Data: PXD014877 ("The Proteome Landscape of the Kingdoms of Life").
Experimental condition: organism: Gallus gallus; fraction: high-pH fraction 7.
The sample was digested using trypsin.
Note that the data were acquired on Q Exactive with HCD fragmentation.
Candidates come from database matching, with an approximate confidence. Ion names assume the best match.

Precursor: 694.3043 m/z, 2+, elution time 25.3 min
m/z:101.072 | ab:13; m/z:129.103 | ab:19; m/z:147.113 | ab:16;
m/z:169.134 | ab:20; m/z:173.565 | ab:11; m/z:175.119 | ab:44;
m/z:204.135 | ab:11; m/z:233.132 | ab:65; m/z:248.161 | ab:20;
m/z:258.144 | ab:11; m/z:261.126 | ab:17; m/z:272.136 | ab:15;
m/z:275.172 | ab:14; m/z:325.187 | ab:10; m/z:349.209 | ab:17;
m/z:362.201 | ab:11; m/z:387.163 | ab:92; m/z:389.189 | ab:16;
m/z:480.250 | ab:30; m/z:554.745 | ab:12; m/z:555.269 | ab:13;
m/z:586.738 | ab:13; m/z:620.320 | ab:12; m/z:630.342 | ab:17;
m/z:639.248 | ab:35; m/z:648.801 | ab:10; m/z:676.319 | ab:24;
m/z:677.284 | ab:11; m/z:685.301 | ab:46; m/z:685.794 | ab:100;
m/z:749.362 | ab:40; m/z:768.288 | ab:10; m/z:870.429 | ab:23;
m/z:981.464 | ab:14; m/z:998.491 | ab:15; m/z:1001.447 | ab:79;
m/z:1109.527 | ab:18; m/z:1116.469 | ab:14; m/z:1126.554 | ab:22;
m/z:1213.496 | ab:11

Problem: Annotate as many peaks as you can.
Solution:
175.119,y1
272.136,b2
387.163,b3
620.320,y5
639.248,b5
685.301,precursor-18^2+
685.794,precursor-17^2+
749.362,y6
768.288,b6
1001.447,y8
1116.469,y9
1213.496,b10

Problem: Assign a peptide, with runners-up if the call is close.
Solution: RDDHDEVC[Carbamidomethyl]SVR [99%]

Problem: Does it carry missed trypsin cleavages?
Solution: Missed cleavage count: 1; located after R1.

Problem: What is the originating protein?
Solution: La ribonucleoprotein 1B (LARP1B, A0A8V0XQK3, Gallus gallus), residues 245 to 255.

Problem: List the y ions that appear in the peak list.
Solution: y1, y5, y6, y8 and y9.

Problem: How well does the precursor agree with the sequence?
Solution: The m/z calculates to 694.3046, so the error is -0.4 ppm.